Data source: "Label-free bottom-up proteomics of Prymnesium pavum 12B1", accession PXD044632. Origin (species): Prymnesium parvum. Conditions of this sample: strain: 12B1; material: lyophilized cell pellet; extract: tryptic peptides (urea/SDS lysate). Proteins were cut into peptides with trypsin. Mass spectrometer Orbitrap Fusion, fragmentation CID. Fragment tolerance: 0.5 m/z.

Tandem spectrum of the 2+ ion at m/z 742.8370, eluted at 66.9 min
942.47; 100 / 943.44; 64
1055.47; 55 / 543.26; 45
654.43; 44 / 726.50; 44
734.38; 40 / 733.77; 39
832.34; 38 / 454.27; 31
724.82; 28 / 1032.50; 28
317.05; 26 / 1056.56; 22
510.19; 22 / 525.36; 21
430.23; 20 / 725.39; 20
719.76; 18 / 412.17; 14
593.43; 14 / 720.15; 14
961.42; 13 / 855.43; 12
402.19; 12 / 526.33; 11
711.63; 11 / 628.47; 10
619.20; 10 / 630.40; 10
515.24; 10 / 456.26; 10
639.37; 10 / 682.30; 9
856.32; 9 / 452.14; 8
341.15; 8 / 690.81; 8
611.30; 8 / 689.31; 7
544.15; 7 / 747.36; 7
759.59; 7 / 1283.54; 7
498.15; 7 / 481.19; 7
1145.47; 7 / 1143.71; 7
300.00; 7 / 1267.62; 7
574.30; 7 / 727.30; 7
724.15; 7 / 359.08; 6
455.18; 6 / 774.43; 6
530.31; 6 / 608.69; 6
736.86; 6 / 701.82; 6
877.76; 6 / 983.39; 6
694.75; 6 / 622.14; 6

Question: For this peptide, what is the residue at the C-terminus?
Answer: Lysine (K)

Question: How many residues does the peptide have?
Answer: 13 residues long.

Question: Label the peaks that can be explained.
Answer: 510.19 = y4, 639.37 = y5 +E, 726.50 = y6 +S, 855.43 = y7 +E, 942.47 = y8 +S, 1055.47 = y9 +L, 1283.54 = y11 +DL, 317.05 = b3 +SND, 430.23 = b4 +L, 543.26 = b5 +L, 630.40 = b6 +S, 759.59 = b7 +E, 1267.62 = b11, 622.14 = y5-NH3, 300.00 = b3-NH3, 412.17 = b4-H2O, 525.36 = b5-H2O, 402.19 = a4, 515.24 = a5, 733.77 = p-H2O^2, 544.15 = b5+i, 943.44 = y8+i, 1056.56 = y9+i

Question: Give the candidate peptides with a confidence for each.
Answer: SNDLLSESEYEAK
ID confidence: very high, 99%

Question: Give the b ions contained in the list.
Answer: b3, b4, b5, b6, b7 and b11.